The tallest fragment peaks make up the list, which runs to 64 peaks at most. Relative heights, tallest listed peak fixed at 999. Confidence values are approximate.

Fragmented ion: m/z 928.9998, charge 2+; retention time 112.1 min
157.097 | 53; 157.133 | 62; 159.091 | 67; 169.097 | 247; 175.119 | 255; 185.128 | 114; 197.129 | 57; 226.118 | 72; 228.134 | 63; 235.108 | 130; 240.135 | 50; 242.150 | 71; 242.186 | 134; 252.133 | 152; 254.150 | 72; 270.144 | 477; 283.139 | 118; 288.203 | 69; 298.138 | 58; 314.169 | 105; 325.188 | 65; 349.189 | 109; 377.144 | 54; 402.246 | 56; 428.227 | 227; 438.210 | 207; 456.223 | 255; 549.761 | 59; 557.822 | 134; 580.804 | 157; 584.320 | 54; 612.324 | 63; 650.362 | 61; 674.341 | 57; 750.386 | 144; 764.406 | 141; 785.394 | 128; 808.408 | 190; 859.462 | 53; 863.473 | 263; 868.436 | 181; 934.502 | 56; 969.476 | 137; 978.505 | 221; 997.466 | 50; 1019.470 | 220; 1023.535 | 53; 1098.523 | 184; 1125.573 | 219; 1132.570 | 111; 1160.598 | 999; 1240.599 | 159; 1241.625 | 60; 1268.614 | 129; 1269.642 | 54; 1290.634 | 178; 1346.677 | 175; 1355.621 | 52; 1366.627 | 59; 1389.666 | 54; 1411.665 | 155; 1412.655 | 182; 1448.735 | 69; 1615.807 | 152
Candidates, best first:
1. LKPATWPEALSAAATAMK: 0.90
Mods: none | Molecular formula: C84H137N21O24S | Calculated monoisotopic mass: 1855.9866 Da | Precursor mass error: -0.8 ppm | Share of listed intensity explained: 40% | Stretches of unproven order: L1-K2, P3-T5, P7-E8, S11-T15, A16-K18
Peak annotations:
1160.598  y12
270.144  PAT internal
863.473  y9
456.223  PATW internal
808.408  y16++
1346.677  y13
580.804  y12++
1615.807  y16
252.133  PAT-H2O internal
750.386  y8
242.186  b2
349.189  y3
314.169  EAL internal
159.091  W immonium
298.138  PEA internal
934.502  y10

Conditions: The study covers Alteromonas macleodii and Ruegeria pomeroyi DSS-3. Conditions of this sample: strain: DSS-3; material: cells; medium: acetate. The protease here was trypsin. Instrument of acquisition: Orbitrap Fusion.